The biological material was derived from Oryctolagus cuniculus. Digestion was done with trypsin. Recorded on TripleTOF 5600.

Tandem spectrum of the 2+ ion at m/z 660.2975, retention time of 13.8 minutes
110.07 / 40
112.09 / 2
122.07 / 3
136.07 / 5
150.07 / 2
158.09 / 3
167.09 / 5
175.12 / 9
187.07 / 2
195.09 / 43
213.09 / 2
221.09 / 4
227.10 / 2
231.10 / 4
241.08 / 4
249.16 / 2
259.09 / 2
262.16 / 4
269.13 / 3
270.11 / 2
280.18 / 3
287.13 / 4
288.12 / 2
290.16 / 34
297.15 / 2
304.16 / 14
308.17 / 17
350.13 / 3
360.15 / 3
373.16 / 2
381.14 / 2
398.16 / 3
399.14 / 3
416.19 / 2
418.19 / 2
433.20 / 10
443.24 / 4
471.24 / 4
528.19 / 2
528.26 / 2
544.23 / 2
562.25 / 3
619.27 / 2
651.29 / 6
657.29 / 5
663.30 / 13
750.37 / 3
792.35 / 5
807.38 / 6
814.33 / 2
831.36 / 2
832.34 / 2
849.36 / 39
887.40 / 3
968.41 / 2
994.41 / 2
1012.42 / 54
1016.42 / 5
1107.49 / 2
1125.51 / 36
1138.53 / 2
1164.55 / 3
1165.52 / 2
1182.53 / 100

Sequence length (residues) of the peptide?
11 residues in total.

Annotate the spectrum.
m/z 175.12: y1 +R
m/z 304.16: y2 +E
m/z 433.20: y3 +E
m/z 562.25: y4 +E
m/z 663.30: y5 +T
m/z 792.35: y6 +E
m/z 849.36: y7 +G
m/z 1012.42: y8 +Y
m/z 1125.51: y9 +L
m/z 1182.53: y10 +G
m/z 195.09: b2 +HG
m/z 308.17: b3 +L
m/z 471.24: b4 +Y
m/z 528.26: b5 +G
m/z 657.29: b6 +E
m/z 887.40: b8 +TE
m/z 1016.42: b9 +E
m/z 158.09: y1-NH3
m/z 287.13: y2-NH3
m/z 416.19: y3-NH3
m/z 544.23: y4-H2O
m/z 831.36: y7-H2O
m/z 832.34: y7-NH3
m/z 994.41: y8-H2O
m/z 1107.49: y9-H2O
m/z 1165.52: y10-NH3
m/z 290.16: b3-H2O
m/z 167.09: a2
m/z 280.18: a3
m/z 443.24: a4
m/z 651.29: parent-H2O++
m/z 187.07: internal-GE
m/z 213.09: internal-ET-H2O
m/z 221.09: internal-YG
m/z 231.10: internal-ET
m/z 259.09: internal-EE
m/z 270.11: internal-GET-H2O
m/z 288.12: internal-GET
m/z 110.07: imm. H
m/z 112.09: imm. R-NH3
m/z 136.07: imm. Y

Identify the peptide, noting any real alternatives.
1. HGLYGETEEER 99%

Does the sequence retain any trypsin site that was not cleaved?
There are none.

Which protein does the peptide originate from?
Glutathione S-transferase (GSTM3, A0A5F9DL83), residues 142 to 152.

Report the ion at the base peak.
The signal at m/z 1182.53 corresponds to y10, namely the last 10 residues (GLYGETEEER), charge 1+.

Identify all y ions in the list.
y1, y2, y3, y4, y5, y6, y7, y8, y9 and y10.